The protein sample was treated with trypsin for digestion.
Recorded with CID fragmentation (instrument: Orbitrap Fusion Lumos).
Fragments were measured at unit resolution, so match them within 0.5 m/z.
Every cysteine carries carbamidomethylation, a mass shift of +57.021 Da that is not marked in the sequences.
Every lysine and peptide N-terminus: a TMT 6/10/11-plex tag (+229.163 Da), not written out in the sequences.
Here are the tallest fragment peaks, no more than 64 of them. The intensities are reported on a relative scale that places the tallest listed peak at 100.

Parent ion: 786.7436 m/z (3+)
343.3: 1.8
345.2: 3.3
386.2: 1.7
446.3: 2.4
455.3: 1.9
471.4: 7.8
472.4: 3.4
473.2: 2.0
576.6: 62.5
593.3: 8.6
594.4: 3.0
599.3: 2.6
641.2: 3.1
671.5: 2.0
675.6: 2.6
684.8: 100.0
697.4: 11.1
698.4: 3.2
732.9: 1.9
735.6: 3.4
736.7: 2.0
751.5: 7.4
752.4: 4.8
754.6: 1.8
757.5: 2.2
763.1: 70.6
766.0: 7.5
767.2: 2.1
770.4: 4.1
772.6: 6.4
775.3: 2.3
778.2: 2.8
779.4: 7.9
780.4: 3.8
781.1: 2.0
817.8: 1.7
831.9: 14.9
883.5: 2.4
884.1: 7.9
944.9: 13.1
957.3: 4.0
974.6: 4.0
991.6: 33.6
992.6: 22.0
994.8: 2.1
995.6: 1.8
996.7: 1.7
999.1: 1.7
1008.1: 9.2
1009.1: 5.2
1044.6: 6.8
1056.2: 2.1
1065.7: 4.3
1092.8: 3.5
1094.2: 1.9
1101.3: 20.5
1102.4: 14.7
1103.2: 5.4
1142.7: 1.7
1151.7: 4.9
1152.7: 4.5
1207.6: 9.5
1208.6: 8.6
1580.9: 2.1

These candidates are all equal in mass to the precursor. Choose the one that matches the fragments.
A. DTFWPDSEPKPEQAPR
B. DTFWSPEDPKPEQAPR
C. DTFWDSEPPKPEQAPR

DTFWPDSEPKPEQAPR, choice A. Ion types: b and y; matched: 18 for A, 16 for B and 16 for C.

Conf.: almost certain
Fragment ions:
ion	m/z
y3	343.3
b1	345.2
b2	446.3
y4	471.4
y4 isotope	472.4
y8 2+	576.6
b3	593.3
b3 isotope	594.4
y9 2+	641.2
y10 2+	684.8
y6	697.4
y6 isotope	698.4
a4	751.5
b4	779.4
b4 isotope	780.4
y13 2+	883.5
b12 2+	944.9
y14 2+	957.3
b6	991.6
b6 isotope	992.6
b15 2+	1092.8
y8	1151.7
b8	1207.6
b8 isotope	1208.6